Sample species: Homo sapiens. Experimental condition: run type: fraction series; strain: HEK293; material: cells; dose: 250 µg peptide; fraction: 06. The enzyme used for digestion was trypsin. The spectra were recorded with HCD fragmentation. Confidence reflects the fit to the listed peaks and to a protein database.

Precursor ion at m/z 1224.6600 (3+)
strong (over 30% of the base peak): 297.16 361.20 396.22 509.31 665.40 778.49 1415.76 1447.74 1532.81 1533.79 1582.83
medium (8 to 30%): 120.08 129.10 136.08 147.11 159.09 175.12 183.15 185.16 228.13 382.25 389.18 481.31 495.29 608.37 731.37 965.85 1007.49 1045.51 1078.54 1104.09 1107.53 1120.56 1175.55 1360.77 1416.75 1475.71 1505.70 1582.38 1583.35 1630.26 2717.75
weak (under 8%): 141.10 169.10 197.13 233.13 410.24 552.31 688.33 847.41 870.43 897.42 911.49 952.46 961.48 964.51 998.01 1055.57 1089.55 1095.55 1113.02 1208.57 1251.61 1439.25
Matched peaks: 175.12 y1 +R, 361.20 y2 +W, 870.43 y7, 1007.49 y8 +H, 1120.56 y9 +I, 1415.76 y12 +PVV, 998.01 y17^2+, 1104.09 y19^2+ +LV, 1447.74 y26^2+, 1532.81 y28^2+ +GI, 410.24 b5, 509.31 b6 +V, 608.37 b7 +V, 665.40 b8 +G, 778.49 b9 +I, 1439.25 y26-NH3^2+, 183.15 a2, 382.25 a5, 481.31 a6, 141.10 internal PA-CO, 169.10 internal PA, 197.13 internal PV, 228.13 internal IN, 297.16 internal PAGA, 396.22 internal PAGAV, 495.29 internal PAGAVV, 120.08 immonium F, 159.09 immonium W
Top hit: LPAGAVVGIPASFLGDLVINTNHPVVIHGHTVDWR, probability 0.90
PTMs: none
Elemental formula: C169H263N47O45
Calculated mass: 3670.9736 Da
Precursor error: -4.2 ppm
Explained intensity: 62%
Bonds covered: 13 of 34
Organism: Homo sapiens